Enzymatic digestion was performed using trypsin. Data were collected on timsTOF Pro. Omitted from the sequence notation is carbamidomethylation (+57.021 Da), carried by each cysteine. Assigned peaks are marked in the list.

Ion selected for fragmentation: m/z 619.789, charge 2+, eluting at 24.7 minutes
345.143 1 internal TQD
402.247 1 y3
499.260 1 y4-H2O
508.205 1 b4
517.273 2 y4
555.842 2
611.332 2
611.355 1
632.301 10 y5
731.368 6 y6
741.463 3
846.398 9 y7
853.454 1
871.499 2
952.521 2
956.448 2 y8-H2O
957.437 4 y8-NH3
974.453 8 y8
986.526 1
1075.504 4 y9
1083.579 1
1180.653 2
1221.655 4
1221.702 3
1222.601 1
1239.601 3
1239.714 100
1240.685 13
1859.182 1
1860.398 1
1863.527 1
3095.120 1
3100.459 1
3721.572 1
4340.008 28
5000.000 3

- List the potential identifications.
  YTQDVDDNLR
P(correct): 99%